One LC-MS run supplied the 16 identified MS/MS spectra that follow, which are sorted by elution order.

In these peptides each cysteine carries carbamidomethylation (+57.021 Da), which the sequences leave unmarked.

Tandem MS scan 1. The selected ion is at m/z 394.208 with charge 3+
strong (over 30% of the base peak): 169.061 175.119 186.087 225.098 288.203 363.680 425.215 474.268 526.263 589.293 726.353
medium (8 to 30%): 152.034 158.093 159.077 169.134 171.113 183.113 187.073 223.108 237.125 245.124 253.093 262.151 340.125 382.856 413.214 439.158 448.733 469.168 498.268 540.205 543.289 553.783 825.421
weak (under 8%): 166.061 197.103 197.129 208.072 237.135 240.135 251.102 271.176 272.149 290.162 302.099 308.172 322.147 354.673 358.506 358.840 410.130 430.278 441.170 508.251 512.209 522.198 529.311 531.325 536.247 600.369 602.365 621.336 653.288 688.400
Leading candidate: GQVAVHDGEIR
Conf.: 99%
Alternatives: -
Peak labels: 363.68 -> y6^2+ | 589.29 -> y5 | 288.20 -> y2 | 474.27 -> y4 | 726.35 -> y6 | 175.12 -> y1 | 186.09 -> b2 | 169.06 -> b2-NH3 | 448.73 -> y8^2+ | 253.09 -> int HD | 171.11 -> int VA | 413.21 -> y7^2+ | 158.09 -> a2 | 825.42 -> y7 | 439.16 -> int HDGE | 553.78 -> y10-NH3^2+ | 159.08 -> int GE-CO | 498.27 -> y9^2+ | 187.07 -> int GE | 271.18 -> y2-NH3 | 237.14 -> int VH | 308.17 -> int AVH | 354.67 -> y6-H2O^2+ | 302.10 -> int DGE
Likely interfering peptide: SHDEALTYSR (3+, m/z 393.52): 225.10 -> b2 | 262.15 -> y2 | 340.13 -> b3 | 425.22 -> y3 | 469.17 -> b4 | 526.26 -> y4 | 540.21 -> b5 | 653.29 -> b6

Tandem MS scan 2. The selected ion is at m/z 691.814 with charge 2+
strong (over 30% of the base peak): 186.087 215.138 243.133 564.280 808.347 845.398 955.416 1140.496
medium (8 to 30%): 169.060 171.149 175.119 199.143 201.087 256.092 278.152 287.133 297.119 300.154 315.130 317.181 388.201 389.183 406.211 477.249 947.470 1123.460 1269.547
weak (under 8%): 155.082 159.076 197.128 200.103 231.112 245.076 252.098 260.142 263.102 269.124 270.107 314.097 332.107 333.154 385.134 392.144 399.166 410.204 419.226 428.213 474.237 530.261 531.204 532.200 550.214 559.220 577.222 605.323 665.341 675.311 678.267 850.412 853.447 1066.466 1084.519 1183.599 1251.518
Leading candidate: LEGQFDESAQMK
Conf.: 99%
Alternatives: -
Peak labels: 215.14 -> a2 | 243.13 -> b2 | 955.42 -> y8 | 1140.50 -> y10 | 808.35 -> y7 | 186.09 -> int GQ | 564.28 -> y5 | 278.15 -> y2 | 297.12 -> int EGQ-H2O | 477.25 -> y4 | 389.18 -> y3-NH3 | 406.21 -> y3 | 300.15 -> b3 | 388.20 -> y3-H2O | 1123.46 -> y10-NH3 | 315.13 -> int EGQ | 287.13 -> int SAQ | 1269.55 -> y11 | 675.31 -> y6-H2O | 1251.52 -> y11-H2O | 245.08 -> int DE | 392.14 -> int FDE | 263.10 -> int FD | 200.10 -> int AQ | 428.21 -> b4 | 332.11 -> int DES | 260.14 -> y2-H2O | 159.08 -> int SA | 269.12 -> int SAQ-H2O | 333.15 -> int GQF | 314.10 -> int DES-H2O | 410.20 -> b4-H2O

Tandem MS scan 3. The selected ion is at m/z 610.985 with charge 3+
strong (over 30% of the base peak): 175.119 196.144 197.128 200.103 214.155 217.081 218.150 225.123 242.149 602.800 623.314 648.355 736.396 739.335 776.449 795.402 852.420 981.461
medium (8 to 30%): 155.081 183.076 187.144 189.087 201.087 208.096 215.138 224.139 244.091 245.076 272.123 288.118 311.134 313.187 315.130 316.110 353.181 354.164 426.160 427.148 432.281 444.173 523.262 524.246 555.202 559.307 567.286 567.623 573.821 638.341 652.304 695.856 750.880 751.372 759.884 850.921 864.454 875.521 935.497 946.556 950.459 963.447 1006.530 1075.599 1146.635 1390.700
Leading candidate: IQAQDEAEAVKSETIAK
Conf.: 99%
Alternatives: -
Peak labels: 242.15 -> b2 | 225.12 -> b2-NH3 | 795.40 -> y15^2+ | 214.16 -> a2 | 197.13 -> int TI-H2O | 217.08 -> int SE | 218.15 -> y2 | 200.10 -> int QA | 648.36 -> y6 | 776.45 -> y7 | 946.56 -> y9 | 695.86 -> y13^2+ | 183.08 -> int EA-H2O | 751.37 -> y14-NH3^2+ | 875.52 -> y8 | 1075.60 -> y10 | 1390.70 -> y13 | 850.92 -> y16-NH3^2+ | 224.14 -> b2-H2O | 189.09 -> int SE-CO | 1146.64 -> y11 | 315.13 -> int AQD | 201.09 -> int EA | 245.08 -> int DE | 573.82 -> y11^2+ | 313.19 -> b3 | 638.34 -> y12^2+ | 432.28 -> y4 | 759.88 -> y14^2+ | 750.88 -> y14-H2O^2+ | 215.14 -> int TI | 244.09 -> int QD | 272.12 -> int AEA | 444.17 -> int AQDE | 187.14 -> int TI-CO

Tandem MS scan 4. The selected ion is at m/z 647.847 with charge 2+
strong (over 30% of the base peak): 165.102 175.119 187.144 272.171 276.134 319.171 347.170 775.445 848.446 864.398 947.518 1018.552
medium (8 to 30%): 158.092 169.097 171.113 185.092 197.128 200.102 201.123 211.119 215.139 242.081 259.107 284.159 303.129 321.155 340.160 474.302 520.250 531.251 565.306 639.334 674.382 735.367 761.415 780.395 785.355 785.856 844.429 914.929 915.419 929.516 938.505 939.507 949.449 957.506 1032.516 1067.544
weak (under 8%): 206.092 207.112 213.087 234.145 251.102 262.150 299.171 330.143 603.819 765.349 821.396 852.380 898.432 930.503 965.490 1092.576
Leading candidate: AREYPLNLYR
Conf.: 99%
Alternatives: -
Peak labels: 175.12 -> y1 | 775.45 -> y6 | 211.12 -> b2-NH3 | 844.43 -> b7 | 1067.54 -> y8 | 929.52 -> a8 | 340.16 -> b3-NH3 | 158.09 -> y1-NH3 | 939.51 -> b8-H2O | 938.51 -> y7 | 321.16 -> y2-NH3 | 957.51 -> b8 | 520.25 -> b4 | 565.31 -> y4 | 639.33 -> precursor-NH3^2+ | 603.82 -> y9-NH3^2+
Likely interfering peptide: FQAVSSAELVSR (2+, m/z 647.34): 262.15 -> y2 | 276.13 -> b2 | 347.17 -> b3 | 474.30 -> y4 | 674.38 -> y6 | 761.42 -> y7 | 848.45 -> y8 | 947.52 -> y9 | 1018.55 -> y10

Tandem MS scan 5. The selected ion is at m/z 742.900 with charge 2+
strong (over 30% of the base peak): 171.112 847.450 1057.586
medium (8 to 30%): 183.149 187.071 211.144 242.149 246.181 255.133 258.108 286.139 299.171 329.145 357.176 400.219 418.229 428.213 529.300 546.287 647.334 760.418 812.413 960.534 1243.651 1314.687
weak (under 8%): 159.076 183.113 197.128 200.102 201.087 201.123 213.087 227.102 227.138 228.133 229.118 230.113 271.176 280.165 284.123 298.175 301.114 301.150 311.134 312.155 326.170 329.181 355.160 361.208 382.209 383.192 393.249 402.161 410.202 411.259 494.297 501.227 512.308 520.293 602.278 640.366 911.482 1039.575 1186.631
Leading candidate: VAAGEPLSITQGDVK
Conf.: 99%
Alternatives: -
Peak labels: 1057.59 -> y10 | 171.11 -> b2 | 847.45 -> y8 | 647.33 -> y6 | 258.11 -> int AGE | 329.15 -> int AAGE | 187.07 -> int GE | 529.30 -> y10^2+ | 246.18 -> y2 | 183.15 -> int PL-CO | 1243.65 -> y12 | 400.22 -> y4-H2O | 760.42 -> y7 | 242.15 -> b3 | 1314.69 -> y13 | 960.53 -> y9 | 211.14 -> int PL | 299.17 -> b4 | 428.21 -> b5 | 546.29 -> y5 | 418.23 -> y4 | 298.18 -> int PLS | 284.12 -> int GEP | 200.10 -> int AAG | 230.11 -> int TQ | 402.16 -> int TQGD | 280.17 -> int PLS-H2O | 1039.58 -> y10-H2O | 227.10 -> int EP | 640.37 -> int PLSITQ | 271.18 -> a4 | 410.20 -> b5-H2O | 159.08 -> int GE-CO | 1186.63 -> y11 | 411.26 -> int PLSI | 183.11 -> int LS-H2O | 520.29 -> y10-H2O^2+ | 361.21 -> y3 | 512.31 -> int PLSIT | 355.16 -> int AGEP | 201.12 -> int LS | 301.11 -> int QGD

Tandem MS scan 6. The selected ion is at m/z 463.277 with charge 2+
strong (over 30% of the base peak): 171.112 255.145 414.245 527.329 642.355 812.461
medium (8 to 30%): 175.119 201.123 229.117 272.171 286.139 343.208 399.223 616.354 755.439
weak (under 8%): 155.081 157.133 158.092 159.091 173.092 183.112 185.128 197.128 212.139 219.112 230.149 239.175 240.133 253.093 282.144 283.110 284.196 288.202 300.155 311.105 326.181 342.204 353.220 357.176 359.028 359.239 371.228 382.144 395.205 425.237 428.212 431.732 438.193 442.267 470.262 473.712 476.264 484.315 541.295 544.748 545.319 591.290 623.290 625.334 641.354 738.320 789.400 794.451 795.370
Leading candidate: IGLDIAAPR
Conf.: 90%
Alternatives: -
Peak labels: 812.46 -> y8 | 642.36 -> y6 | 414.25 -> y4 | 527.33 -> y5 | 255.15 -> y2-NH3 | 171.11 -> b2 | 343.21 -> y3 | 755.44 -> y7 | 175.12 -> y1 | 399.22 -> b4 | 272.17 -> y2 | 286.14 -> int GLD | 201.12 -> int LD-CO | 229.12 -> int LD | 326.18 -> y3-NH3 | 300.16 -> int DIA | 371.23 -> a4 | 284.20 -> b3 | 185.13 -> int IA | 158.09 -> y1-NH3 | 342.20 -> int LDI | 157.13 -> int IA-CO | 353.22 -> int IAAP | 625.33 -> y6-NH3 | 794.45 -> y8-H2O | 240.13 -> int AAP

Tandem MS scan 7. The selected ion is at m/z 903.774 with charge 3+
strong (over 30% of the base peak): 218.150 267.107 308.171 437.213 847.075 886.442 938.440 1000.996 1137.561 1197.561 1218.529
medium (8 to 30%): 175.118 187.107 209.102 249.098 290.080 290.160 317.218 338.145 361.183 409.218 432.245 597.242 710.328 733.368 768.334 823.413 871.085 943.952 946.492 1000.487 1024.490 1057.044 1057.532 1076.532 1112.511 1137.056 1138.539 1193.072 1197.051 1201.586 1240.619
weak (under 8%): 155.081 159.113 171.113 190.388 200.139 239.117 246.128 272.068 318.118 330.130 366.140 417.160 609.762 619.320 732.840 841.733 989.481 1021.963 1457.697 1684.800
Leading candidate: VAHECILDTRPLNDEGGVSVDDVAK
Conf.: 99%
Alternatives: -
Peak labels: 308.17 -> b3 | 886.44 -> y17^2+ | 218.15 -> y2 | 847.08 -> y23^3+ | 1197.56 -> b22^2+ 13C | 938.44 -> b8 | 437.21 -> b4 | 1137.56 -> y21^2+ 13C | 267.11 -> int HE | 317.22 -> y3 | 1201.59 -> y22^2+ | 432.25 -> y4 | 1137.06 -> y21^2+ | 1197.05 -> b22^2+ | 597.24 -> b5 | 338.15 -> int AHE | 209.10 -> int AH | 1057.04 -> y20^2+ | 1000.49 -> y19^2+ | 187.11 -> int VS | 1193.07 -> y22-NH3^2+ | 409.22 -> a4 | 823.41 -> b7 | 290.08 -> int EC | 249.10 -> int HE-H2O | 710.33 -> b6 | 290.16 -> b3-H2O | 943.95 -> y18^2+ | 946.49 -> y10 | 733.37 -> y7 | 200.14 -> y2-H2O | 272.07 -> int EC-H2O | 417.16 -> int SVDD | 159.11 -> y3^2+ | 171.11 -> b2 | 330.13 -> int VDD

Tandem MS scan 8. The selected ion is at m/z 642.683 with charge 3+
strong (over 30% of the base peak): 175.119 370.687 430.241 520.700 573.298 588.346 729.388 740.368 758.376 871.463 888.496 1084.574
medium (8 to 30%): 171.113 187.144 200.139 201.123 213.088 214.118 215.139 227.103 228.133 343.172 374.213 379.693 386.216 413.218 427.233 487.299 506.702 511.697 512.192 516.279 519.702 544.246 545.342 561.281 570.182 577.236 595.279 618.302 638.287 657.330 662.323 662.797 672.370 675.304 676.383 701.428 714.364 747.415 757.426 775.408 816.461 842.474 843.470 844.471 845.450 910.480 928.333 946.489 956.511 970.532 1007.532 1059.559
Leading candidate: RADGSGITLVNIGVGPSNAK
Conf.: 99%
Alternatives: -
Peak labels: 729.39 -> y8 | 573.30 -> y6 | 871.46 -> b9 | 740.37 -> b8-H2O | 758.38 -> b8 | 370.69 -> b8-H2O^2+ | 1084.57 -> b11 | 516.28 -> y5 | 844.47 -> a9 13C | 544.25 -> b6 | 843.47 -> a9 | 956.51 -> y10 | 657.33 -> b7 | 201.12 -> y2-NH3 | 379.69 -> b8^2+ | 427.23 -> b9-H2O^2+ | 200.14 -> y2-H2O | 970.53 -> b10 | 672.37 -> y7 | 214.12 -> int GVG | 842.47 -> y9 | 343.17 -> b3
Likely interfering peptide: GHGLSDAPEGPYAMGTLVR (3+, m/z 643.31): 175.12 -> y1 | 545.34 -> y5 | 638.29 -> b7 | 676.38 -> y6 | 747.42 -> y7 | 910.48 -> y8 | 1007.53 -> y9

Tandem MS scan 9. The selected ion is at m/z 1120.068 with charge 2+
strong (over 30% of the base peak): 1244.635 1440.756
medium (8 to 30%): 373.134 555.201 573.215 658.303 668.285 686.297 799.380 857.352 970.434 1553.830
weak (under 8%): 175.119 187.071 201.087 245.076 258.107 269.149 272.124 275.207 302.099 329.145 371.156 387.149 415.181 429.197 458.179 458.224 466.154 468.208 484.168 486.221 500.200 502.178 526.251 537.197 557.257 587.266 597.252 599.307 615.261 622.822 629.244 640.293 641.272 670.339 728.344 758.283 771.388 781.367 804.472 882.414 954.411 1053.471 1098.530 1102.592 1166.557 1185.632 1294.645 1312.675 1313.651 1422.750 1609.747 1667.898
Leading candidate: AEAGEDIIPVPGSEEEEVIKK
Conf.: 90%
Alternatives: -
Peak labels: 1440.76 -> y13 | 1244.64 -> y11 | 686.30 -> b7 | 573.22 -> b6 | 373.13 -> int AGED | 1553.83 -> y14 | 658.30 -> a7 | 668.29 -> b7-H2O | 799.38 -> b8 | 555.20 -> b6-H2O | 258.11 -> int EAG | 201.09 -> b2 | 272.12 -> b3 | 302.10 -> int GED | 781.37 -> b8-H2O | 187.07 -> int GE | 1422.75 -> y13-H2O | 275.21 -> y2 | 622.82 -> y11^2+ | 771.39 -> a8 | 500.20 -> int PGSEE | 415.18 -> int GEDI | 371.16 -> int PGSE | 329.15 -> b4 | 245.08 -> int ED | 387.15 -> int EAGE | 629.24 -> int PGSEEE

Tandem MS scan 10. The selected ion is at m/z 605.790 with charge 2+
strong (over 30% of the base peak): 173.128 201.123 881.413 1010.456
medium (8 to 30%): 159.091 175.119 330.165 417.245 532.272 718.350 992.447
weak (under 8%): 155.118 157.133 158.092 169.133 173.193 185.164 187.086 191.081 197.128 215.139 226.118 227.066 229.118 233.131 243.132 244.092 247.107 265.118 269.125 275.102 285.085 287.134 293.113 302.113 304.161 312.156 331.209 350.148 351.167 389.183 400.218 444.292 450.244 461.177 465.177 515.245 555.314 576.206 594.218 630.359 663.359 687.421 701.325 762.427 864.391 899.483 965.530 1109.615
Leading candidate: SIEYWDIER
Conf.: 99%
Alternatives: -
Peak labels: 173.13 -> a2 | 1010.46 -> y7 | 201.12 -> b2 | 881.41 -> y6 | 718.35 -> y5 | 417.25 -> y3 | 532.27 -> y4 | 175.12 -> y1 | 330.17 -> b3 | 159.09 -> imm W | 992.45 -> y7-H2O | 265.12 -> int EY-CO | 304.16 -> y2 | 302.11 -> int WD | 287.13 -> y2-NH3 | 465.18 -> int YWD | 351.17 -> y5-NH3^2+ | 243.13 -> int IE | 158.09 -> y1-NH3 | 701.33 -> y5-NH3 | 293.11 -> int EY | 215.14 -> int IE-CO | 400.22 -> y3-NH3 | 350.15 -> int YW | 515.25 -> y4-NH3 | 229.12 -> int DI | 312.16 -> b3-H2O | 594.22 -> int EYWD | 275.10 -> int EY-H2O | 864.39 -> y6-NH3

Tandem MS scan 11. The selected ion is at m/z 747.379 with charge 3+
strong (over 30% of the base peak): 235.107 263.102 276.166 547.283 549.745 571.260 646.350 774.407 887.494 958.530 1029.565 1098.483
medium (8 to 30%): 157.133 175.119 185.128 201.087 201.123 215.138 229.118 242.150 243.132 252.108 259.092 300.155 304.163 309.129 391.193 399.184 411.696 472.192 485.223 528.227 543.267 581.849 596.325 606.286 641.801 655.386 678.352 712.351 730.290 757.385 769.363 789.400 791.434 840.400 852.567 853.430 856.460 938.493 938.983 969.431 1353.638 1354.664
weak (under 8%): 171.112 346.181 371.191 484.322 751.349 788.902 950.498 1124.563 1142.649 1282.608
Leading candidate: NHGYVPTAEELAAIQVGVDTR
Conf.: 99%
Alternatives: -
Peak labels: 276.17 -> y2 | 571.26 -> b5 | 547.28 -> y5 | 1098.48 -> b10 | 549.75 -> b10^2+ | 958.53 -> y9 | 774.41 -> y7 | 887.49 -> y8 | 646.35 -> y6 | 1029.57 -> y10 | 175.12 -> y1 | 485.22 -> b9^2+ | 606.29 -> b11^2+ | 528.23 -> int PTAEE | 641.80 -> b12^2+ | 840.40 -> b8 | 969.43 -> b9 | 252.11 -> b2 | 472.19 -> b4 | 259.09 -> int EE | 215.14 -> int EL-CO | 201.09 -> int AE | 411.70 -> b8-H2O^2+ | 185.13 -> int LA | 242.15 -> int IQ | 391.19 -> y3 | 399.18 -> int PTAE | 1353.64 -> b13 | 757.39 -> y7-NH3 | 769.36 -> b7 | 543.27 -> a5 | 309.13 -> b3 | 243.13 -> int EL | 157.13 -> int LA-CO | 751.35 -> b7-H2O | 371.19 -> int VGVD | 1282.61 -> b12 | 1142.65 -> y11

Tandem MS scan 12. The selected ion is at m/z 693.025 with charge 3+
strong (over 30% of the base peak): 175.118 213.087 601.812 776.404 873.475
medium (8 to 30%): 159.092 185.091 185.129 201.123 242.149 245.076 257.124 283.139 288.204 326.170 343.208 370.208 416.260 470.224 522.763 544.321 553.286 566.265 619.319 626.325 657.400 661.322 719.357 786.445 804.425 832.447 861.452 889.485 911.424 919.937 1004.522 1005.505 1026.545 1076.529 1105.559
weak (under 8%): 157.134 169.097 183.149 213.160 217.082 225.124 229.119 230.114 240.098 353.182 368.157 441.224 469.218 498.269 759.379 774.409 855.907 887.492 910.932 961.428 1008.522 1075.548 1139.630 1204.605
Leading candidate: GSPDLPANWLHIPIGYNGR
Conf.: 90%
Alternatives: -
Peak labels: 776.40 -> y7 | 175.12 -> y1 | 804.43 -> y14^2+ | 1026.55 -> y9 | 719.36 -> int PANWLH | 889.49 -> y8 | 326.17 -> int PDL | 283.14 -> int PAN | 566.27 -> y5 | 159.09 -> imm W | 470.22 -> b5 | 469.22 -> int PANW | 1139.63 -> y10 | 759.38 -> y7-NH3

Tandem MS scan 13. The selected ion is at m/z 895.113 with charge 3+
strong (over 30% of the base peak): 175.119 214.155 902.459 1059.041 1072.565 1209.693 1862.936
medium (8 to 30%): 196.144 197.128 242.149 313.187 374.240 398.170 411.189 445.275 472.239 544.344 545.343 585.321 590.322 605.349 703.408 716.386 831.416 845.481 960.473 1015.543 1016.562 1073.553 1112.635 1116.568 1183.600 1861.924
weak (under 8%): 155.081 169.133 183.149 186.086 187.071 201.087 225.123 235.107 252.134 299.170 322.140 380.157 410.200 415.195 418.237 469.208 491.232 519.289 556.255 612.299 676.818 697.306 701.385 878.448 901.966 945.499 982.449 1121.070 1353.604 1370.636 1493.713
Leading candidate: QIADFVGMHELEIQGIADGDVAAGVK
Conf.: 90%
Alternatives: -
Peak labels: 902.46 -> y10 | 214.16 -> a2 | 1072.57 -> y12 | 831.42 -> y9 | 242.15 -> b2 | 1015.54 -> y11 | 716.39 -> y8 | 374.24 -> y4 | 1183.60 -> y13-NH3 | 544.34 -> y6 | 445.28 -> y5 | 313.19 -> b3 | 411.19 -> b4-NH3 | 676.82 -> b12-H2O^2+ | 1353.60 -> b12-NH3 | 1370.64 -> b12 | 556.26 -> b10-NH3^2+ | 299.17 -> int IQG | 982.45 -> b9-NH3 | 225.12 -> b2-NH3 | 491.23 -> b9-H2O^2+ | 612.30 -> b11-H2O^2+ | 410.20 -> b4-H2O

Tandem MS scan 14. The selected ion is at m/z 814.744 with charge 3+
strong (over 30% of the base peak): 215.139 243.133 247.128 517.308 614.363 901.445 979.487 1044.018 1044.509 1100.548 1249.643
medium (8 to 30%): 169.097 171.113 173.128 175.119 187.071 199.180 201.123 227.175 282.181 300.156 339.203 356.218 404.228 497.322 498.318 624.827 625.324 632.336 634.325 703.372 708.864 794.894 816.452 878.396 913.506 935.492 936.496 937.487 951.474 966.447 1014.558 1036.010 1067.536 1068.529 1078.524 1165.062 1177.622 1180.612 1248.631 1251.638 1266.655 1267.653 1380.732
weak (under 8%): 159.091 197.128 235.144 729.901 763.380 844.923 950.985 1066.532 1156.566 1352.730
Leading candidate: LELEGVNVGDRWEELADLSAAR
Conf.: 99%
Alternatives: -
Peak labels: 243.13 -> b2 | 215.14 -> a2 | 979.49 -> y18^2+ | 1100.55 -> y20^2+ | 517.31 -> y5 | 1044.02 -> y19^2+ | 901.45 -> y16^2+ | 175.12 -> y1 | 794.89 -> y14^2+ | 708.86 -> y12^2+ | 201.12 -> int LS | 703.37 -> y7 | 356.22 -> b3 | 632.34 -> y6 | 816.45 -> y8 | 300.16 -> int LEG | 187.07 -> int EG | 173.13 -> int LS-CO | 404.23 -> y4 | 1165.06 -> y21^2+ | 159.09 -> imm W | 1156.57 -> y21-NH3^2+ | 950.99 -> y17^2+

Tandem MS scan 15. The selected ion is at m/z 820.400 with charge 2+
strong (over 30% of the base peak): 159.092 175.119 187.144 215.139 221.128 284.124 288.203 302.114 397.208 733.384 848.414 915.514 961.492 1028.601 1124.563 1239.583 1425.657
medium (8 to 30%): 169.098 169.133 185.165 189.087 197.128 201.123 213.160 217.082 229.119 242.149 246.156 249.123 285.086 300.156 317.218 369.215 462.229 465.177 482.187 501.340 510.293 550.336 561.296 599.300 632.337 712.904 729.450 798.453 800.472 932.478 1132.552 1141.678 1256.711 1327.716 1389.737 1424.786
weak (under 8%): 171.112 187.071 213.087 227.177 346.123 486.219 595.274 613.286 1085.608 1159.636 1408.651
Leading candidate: TIWDYLDTAVSEAR
Conf.: 99%
Alternatives: -
Peak labels: 187.14 -> a2 | 159.09 -> imm W | 848.41 -> y8 | 961.49 -> y9 | 1124.56 -> y10 | 733.38 -> y7 | 1239.58 -> y11 | 1425.66 -> y12 | 302.11 -> int WD | 215.14 -> b2 | 175.12 -> y1 | 462.23 -> y4 | 246.16 -> y2 | 632.34 -> y6 | 197.13 -> b2-H2O | 561.30 -> y5 | 465.18 -> int WDY | 229.12 -> int LD | 201.12 -> int LD-CO | 171.11 -> int AV | 1408.65 -> y12-NH3
Likely interfering peptide: SEPADLIGEIDALGIK (2+, m/z 820.94): 217.08 -> b2 | 317.22 -> y3 | 501.34 -> y5 | 613.29 -> b6 | 729.45 -> y7 | 915.51 -> y9 | 1028.60 -> y10 | 1141.68 -> y11 | 1256.71 -> y12

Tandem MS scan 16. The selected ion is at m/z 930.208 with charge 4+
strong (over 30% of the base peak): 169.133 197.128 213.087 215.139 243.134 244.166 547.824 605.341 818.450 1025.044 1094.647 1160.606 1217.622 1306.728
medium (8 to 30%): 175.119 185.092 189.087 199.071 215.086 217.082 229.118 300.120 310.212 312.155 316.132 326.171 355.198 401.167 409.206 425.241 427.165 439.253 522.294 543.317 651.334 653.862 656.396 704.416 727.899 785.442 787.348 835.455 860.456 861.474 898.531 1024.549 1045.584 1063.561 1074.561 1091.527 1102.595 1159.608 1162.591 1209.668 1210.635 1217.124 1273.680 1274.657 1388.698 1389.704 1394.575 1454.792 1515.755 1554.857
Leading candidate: DTTTGDTLCDAKDPVVLETMTFPDPVIEIAVEPK
Conf.: 90%
Alternatives: -
Peak labels: 1306.73 -> y12 | 605.34 -> y11^2+ | 1094.65 -> y10 | 244.17 -> y2 | 547.82 -> y10^2+ | 898.53 -> y8 | 300.12 -> b3-H2O | 189.09 -> a2 | 409.21 -> int PDPV | 785.44 -> y7 | 543.32 -> y5 | 355.20 -> y3-H2O | 401.17 -> b4-H2O | 653.86 -> y12^2+ | 326.17 -> int VEP | 217.08 -> b2 | 425.24 -> int DPVI | 656.40 -> y6 | 199.07 -> b2-H2O | 1554.86 -> y14 | 310.21 -> int PVI | 787.35 -> b8-H2O | 1209.67 -> y11 | 439.25 -> int PVIE | 1394.58 -> b13 | 651.33 -> int PDPVIE | 312.16 -> int DPV | 522.29 -> int PDPVI

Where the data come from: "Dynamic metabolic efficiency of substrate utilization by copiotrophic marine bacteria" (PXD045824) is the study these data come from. The study's record names Alteromonas macleodii and Ruegeria pomeroyi DSS-3. Sample details: strain: DSS-3; material: cells; medium: acetate. Proteins were subjected to digestion with trypsin. Which instrument? Orbitrap Fusion.